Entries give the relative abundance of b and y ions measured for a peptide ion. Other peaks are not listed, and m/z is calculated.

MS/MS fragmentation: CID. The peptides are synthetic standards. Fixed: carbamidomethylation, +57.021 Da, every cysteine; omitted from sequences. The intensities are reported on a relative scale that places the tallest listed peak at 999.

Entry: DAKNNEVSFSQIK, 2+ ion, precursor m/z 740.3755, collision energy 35
260.1969|20 = y2
315.1663|40 = b3
388.2554|30 = y3
429.2092|60 = b4
475.2875|150 = y4
526.2745|20 = y9 2+
543.2521|50 = b5
610.7808|20 = b11 2+
622.3559|120 = y5
647.3435|599 = y11 2+
667.3228|50 = b12 2+
672.2947|110 = b6
682.8621|999 = y12 2+
709.3879|519 = y6
771.3632|130 = b7
808.4564|330 = y7
858.3952|40 = b8
937.4989|130 = y8
1005.4636|60 = b9
1051.5419|280 = y9
1092.4956|20 = b10
1165.5848|529 = y10
1220.5542|80 = b11
1333.6383|80 = b12

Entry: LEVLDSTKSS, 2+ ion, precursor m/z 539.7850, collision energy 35
193.0819|230 = y2
243.1339|819 = b2
321.1768|100 = y3
342.2024|480 = b3
418.7216|90 = y8 2+
422.2245|100 = y4
443.7477|80 = b8 2+
455.2864|220 = b4
487.2637|629 = b9 2+
509.2566|300 = y5
570.3134|190 = b5
624.2835|639 = y6
657.3454|60 = b6
737.3676|659 = y7
758.3931|140 = b7
836.4360|999 = y8
886.4880|639 = b8
965.4786|40 = y9
973.5201|190 = b9

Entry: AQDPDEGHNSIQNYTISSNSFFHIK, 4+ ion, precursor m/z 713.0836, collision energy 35
315.1299|20 = b3
691.3926|10 = y5
703.8002|10 = b13 2+
732.0274|20 = y19 3+
775.0416|40 = y20 3+
813.3839|20 = y21 3+
843.4177|20 = y14 2+
845.7348|490 = y22 3+
884.0771|999 = y23 3+
892.4676|20 = y7
926.7633|10 = y24 3+
1000.4973|10 = y17 2+
1066.5316|20 = y9

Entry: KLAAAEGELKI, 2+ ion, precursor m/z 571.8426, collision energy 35
242.1863|200 = b2
260.1969|140 = y2
313.2234|40 = b3
373.2809|270 = y3
384.2605|80 = b4
442.2478|10 = b9 2+
455.2976|90 = b5
502.3235|10 = y4
506.2953|100 = b10 2+
507.7951|10 = y10 2+
559.3450|120 = y5
584.3402|100 = b6
641.3617|30 = b7
688.3876|90 = y6
759.4247|150 = y7
770.4043|569 = b8
830.4618|150 = y8
883.4883|999 = b9
901.4989|549 = y9
1011.5833|70 = b10
1014.5830|370 = y10

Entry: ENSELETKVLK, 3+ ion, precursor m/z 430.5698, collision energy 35
147.1128|10 = y1
244.0928|30 = b2
260.1969|30 = y2
294.7076|230 = y5 2+
359.2653|599 = y3
415.7709|999 = y7 2+
480.2922|190 = y8 2+
487.3603|100 = y4
515.7562|40 = b9 2+
523.8082|400 = y9 2+
572.2982|30 = b10 2+
580.8297|20 = y10 2+
588.4079|50 = y5

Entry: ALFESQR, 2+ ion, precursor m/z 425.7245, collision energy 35
175.1190|30 = y1
185.1284|240 = b2
303.1775|20 = y2
332.1969|90 = b3
333.6639|529 = y5 2+
390.2096|210 = y3
461.2395|60 = b4
519.2521|240 = y4
548.2715|10 = b5
666.3206|999 = y5
676.3301|10 = b6

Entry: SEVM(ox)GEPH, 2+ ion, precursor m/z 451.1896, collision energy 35
156.0768|40 = y1
217.0819|400 = b2
253.1295|270 = y2
293.6181|30 = y5 2+
316.1503|220 = b3
343.1523|999 = y6 2+
382.1721|30 = y3
407.6736|50 = y7 2+
439.1936|310 = y4
463.1857|150 = b4
520.2072|40 = b5
586.2290|519 = y5
649.2498|190 = b6
685.2974|569 = y6

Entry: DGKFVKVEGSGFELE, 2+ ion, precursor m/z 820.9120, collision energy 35
261.1445|70 = y2
301.1506|50 = b3
390.1871|50 = y3
448.2191|230 = b4
480.7611|10 = b9 2+
537.2555|40 = y4
547.2875|809 = b5
552.7878|10 = b11 2+
594.2770|60 = y5
597.3060|20 = y11 2+
626.3220|40 = b12 2+
670.8403|30 = y12 2+
675.3824|320 = b6
681.3090|100 = y6
690.8433|629 = b13 2+
734.8878|110 = y13 2+
738.3304|569 = y7
747.3854|999 = b14 2+
763.3985|739 = y14 2+
774.4509|450 = b7
867.3730|290 = y8
903.4935|649 = b8
960.5149|150 = b9
966.4415|240 = y9
1047.5470|270 = b10
1094.5364|609 = y10
1104.5684|110 = b11
1193.6049|380 = y11
1251.6368|300 = b12
1340.6732|360 = y12
1380.6794|250 = b13
1493.7634|20 = b14